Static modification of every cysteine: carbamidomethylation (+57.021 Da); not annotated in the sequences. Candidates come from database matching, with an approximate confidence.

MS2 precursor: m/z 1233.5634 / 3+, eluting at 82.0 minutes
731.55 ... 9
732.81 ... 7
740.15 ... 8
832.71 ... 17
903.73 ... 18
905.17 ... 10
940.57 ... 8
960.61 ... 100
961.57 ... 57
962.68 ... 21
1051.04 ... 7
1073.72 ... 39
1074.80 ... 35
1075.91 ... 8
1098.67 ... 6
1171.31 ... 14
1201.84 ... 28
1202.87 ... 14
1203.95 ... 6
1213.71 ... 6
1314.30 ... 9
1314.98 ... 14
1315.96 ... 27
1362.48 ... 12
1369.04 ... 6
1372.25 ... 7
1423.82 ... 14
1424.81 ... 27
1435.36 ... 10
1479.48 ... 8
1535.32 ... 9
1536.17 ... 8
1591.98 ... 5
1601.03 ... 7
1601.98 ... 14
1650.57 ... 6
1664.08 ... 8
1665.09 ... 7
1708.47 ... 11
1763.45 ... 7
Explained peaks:
731.55 y6
832.71 y7 +T
903.73 y8 +A
960.61 y9 +G
1073.72 y10 +I
1315.96 y12 +LQ[Deamidated]
740.15 y13^2+ +Y
1213.71 y21^2+
1423.82 y24^2+ +PHW
1601.98 y28^2+
1535.32 b28^2+
961.57 y9 iso1
Peptide call: NGNPNGEGLPHWPEYDEQEGYLQ[Deamidated]IGATTQQAQR
How sure: very low, 35%
Not ruled out: NGNPNGEGLPHWPEYDEQ[Deamidated]EGYLQIGATTQQAQR, very low, 25%; N[Deamidated]GNPNGEGLPHWPEYDEQEGYLQIGATTQQAQR, very low, 10%; NGNPN[Deamidated]GEGLPHWPEYDEQEGYLQIGATTQQAQR, very low, 5%
These differ only in where the modification sits.
Precursor neutral mass: 3697.668 Da

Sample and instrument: The sample was prepared from Mus musculus. Conditions of this sample: strain: C57BL/6J; material: soleus muscle; treatment: spaceflight. Proteins were digested with trypsin. Measured on LTQ Orbitrap Elite. Fragments were measured at unit resolution, so match them within 0.5 m/z.